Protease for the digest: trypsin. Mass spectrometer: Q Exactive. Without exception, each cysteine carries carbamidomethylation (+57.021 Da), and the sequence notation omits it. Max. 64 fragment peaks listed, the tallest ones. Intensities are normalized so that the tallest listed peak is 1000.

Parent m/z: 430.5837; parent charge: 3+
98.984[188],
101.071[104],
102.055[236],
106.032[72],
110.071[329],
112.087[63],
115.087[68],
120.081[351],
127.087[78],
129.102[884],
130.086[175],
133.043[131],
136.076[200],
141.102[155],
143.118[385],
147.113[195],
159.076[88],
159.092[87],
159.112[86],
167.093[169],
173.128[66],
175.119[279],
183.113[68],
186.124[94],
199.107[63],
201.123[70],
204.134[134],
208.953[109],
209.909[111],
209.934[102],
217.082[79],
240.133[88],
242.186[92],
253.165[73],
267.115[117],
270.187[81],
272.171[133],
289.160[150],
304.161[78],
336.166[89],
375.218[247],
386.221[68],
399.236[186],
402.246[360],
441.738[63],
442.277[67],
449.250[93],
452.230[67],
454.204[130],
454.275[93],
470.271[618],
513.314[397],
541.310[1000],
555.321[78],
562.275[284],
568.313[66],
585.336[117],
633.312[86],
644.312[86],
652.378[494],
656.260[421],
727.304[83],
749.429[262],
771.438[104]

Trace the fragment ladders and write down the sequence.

At charge 3+, a precursor m/z of 430.5837 gives a neutral mass of 1288.729 Da.

y series from the C-terminal end, starting value H2O + H+ (19.018):
y1 147.113: +128.095 = K
y2 204.134: +57.021 = G
y4 454.275: +250.141 = a gap (could be H + L/I, in either order)
y5 555.321: +101.046 = T
y6 652.378: +97.057 = P
y7 749.429: +97.051 = P
MH+ minus the last y ion: 540.31 = an unread stretch

b series, read from the N-terminus, starting from a proton (1.007):
b2 270.187: +269.180 = a gap (could be L/I + R, in either order)
b3 399.236: +129.049 = E
b4 470.271: +71.035 = A
b5 541.310: +71.039 = A

Combined: <gap 269.180>EAAPPT<gap 250.141>GK. These steps give only the mass of each gap.

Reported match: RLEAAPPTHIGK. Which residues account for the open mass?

269.180 = RL (calculated 269.185)
250.141 = HI (calculated 250.143)
Its calculated mass is 1288.725 Da, and the precursor gives 1288.729.

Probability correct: 99%
Fragment ions:
102.055 imm. E
110.071 imm. H
112.087 imm. R-NH3
127.087 b2-NH3²⁺
129.102 y1-H2O
130.086 y1-NH3
147.113 y1
159.112 y3²⁺
186.124 y2-H2O
204.134 y2
240.133 int. AAP
253.165 b2-NH3
270.187 b2
336.166 int. PTH
375.218 y7²⁺
399.236 b3
442.277 a4
449.250 int. PTHI
454.275 y4
470.271 b4
513.314 a5
541.310 b5
555.321 y5
652.378 y6
749.429 y7